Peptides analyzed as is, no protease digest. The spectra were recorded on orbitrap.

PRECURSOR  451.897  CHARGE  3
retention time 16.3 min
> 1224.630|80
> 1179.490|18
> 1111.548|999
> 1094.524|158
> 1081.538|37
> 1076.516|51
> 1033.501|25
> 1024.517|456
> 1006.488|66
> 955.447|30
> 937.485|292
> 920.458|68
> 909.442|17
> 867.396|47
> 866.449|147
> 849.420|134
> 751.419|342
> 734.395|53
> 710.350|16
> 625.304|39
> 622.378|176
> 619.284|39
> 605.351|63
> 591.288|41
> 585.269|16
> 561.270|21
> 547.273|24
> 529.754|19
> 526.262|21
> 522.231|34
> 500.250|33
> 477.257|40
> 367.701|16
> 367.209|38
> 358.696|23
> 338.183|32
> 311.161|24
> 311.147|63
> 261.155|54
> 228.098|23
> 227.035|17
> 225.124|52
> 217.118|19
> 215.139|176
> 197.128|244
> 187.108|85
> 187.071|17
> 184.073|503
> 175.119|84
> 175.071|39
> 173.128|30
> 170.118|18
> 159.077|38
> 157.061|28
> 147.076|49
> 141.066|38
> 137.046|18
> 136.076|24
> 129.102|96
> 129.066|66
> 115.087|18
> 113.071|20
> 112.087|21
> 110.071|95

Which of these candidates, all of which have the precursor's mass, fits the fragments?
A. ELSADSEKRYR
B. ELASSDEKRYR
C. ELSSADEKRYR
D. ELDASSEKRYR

C, that is, ELSSADEKRYR.

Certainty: 0.99
What each peak is: 112.087 (immonium R-NH3) | 136.076 (immonium Y) | 141.066 (int(SA-H2O)) | 147.076 (int(SS-CO)) | 157.061 (int(SS-H2O)) | 159.077 (int(SA)) | 175.071 (int(SS)) | 175.119 (y1) | 187.071 (int(AD)) | 215.139 (a2) | 225.124 (b2-H2O) | 338.183 (y2) | 367.209 (y5-H2O(2+)) | 367.701 (y5-NH3(2+)) | 477.257 (y3-NH3) | 547.273 (y9-H2O(2+)) | 605.351 (y4-NH3) | 622.378 (y4) | 734.395 (y5-NH3) | 751.419 (y5) | 849.420 (y6-NH3) | 866.449 (y6) | 920.458 (y7-NH3) | 937.485 (y7) | 1024.517 (y8) | 1094.524 (y9-NH3) | 1111.548 (y9) | 1224.630 (y10)